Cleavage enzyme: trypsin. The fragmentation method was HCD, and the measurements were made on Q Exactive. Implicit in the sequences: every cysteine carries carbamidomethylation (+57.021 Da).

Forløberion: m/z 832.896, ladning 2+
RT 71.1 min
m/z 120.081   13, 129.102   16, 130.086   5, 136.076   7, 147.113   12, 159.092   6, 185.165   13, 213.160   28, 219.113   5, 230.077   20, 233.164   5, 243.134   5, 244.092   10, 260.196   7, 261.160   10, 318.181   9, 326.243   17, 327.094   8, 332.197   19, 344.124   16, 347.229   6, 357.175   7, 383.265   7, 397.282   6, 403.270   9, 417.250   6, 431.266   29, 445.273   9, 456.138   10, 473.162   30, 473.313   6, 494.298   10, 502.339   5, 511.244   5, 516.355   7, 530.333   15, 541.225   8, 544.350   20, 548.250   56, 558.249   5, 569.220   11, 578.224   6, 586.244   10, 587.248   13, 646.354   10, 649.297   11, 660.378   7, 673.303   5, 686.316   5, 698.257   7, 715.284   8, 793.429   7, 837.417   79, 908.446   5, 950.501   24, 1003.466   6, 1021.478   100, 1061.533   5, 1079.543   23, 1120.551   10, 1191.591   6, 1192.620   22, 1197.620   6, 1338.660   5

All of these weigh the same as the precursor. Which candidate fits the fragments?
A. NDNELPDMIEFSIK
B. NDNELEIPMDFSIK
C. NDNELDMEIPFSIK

Answer: B

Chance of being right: 99%
Fragment ions:
mz,ion
147.113,y1
260.196,y2
347.229,y3
494.298,y4
837.417,y7
950.501,y8
1079.543,y9
1192.620,y10
230.077,b2
344.124,b3
473.162,b4
586.244,b5
715.284,b6
129.102,y1-H2O
130.086,y1-NH3
1061.533,y9-H2O
327.094,b3-NH3
456.138,b4-NH3
569.220,b5-NH3
698.257,b6-NH3
558.249,a5
357.175,internal NEL
578.224,internal PMDFS
120.081,immonium F
Another precursor seems to contribute: VILFAVPGAFTPGCSK (2+), giving b2 213.160, b3 326.243, b4 473.313, b5 544.350, y5 548.250, y6 649.297, y10 1021.478, y11 1120.551